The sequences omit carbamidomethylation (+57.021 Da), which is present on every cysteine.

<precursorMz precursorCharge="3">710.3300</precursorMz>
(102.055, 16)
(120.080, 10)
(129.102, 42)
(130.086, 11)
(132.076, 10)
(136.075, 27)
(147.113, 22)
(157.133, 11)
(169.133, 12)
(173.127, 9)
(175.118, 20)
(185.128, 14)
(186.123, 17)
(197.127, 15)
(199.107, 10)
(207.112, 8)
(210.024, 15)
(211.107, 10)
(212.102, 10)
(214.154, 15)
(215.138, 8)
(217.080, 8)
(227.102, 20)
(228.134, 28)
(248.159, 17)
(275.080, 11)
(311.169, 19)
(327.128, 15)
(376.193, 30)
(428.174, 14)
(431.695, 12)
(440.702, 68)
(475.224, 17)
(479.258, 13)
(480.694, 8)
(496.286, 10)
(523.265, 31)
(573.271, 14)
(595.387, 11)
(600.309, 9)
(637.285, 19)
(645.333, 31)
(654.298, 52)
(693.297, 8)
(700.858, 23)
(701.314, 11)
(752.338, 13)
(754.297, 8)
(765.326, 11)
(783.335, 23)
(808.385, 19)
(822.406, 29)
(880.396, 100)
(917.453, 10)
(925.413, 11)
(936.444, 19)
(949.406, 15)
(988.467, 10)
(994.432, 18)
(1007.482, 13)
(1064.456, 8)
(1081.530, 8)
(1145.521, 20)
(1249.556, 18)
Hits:
  GKPVNPNDPSENPEMFGGSR	0.99
Modifications: none; Calculated monoisotopic mass: 2127.9644 Da; Mass error: +1.8 ppm; Share of listed intensity explained: 55%; Bond coverage: 10 of 19; Measured neutral mass: 2127.968 Da
Ions assigned: 102.055: E immonium; 120.080: F immonium; 169.133: int PV-CO; 175.118: y1; 186.123: b2; 197.127: int PV; 199.107: int PE-CO; 212.102: int NP; 217.080: int SE; 227.102: int PE; 311.169: int PVN; 327.128: int PND; 376.193: y4; 428.174: int PSEN; 431.695: y8-H2O 2+; 440.702: y8 2+; 479.258: b5-NH3; 496.286: b5; 523.265: y5; 637.285: y6-NH3; 654.298: y6; 765.326: y7-H2O; 783.335: y7; 822.406: b8; 880.396: y8; 925.413: b18-H2O 2+; 988.467: b10-H2O; 994.432: y9; 1249.556: b12

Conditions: Sample source (organism): Marchantia polymorpha. Digestion protease: trypsin. Mass spectrometer Q Exactive Plus, fragmentation HCD.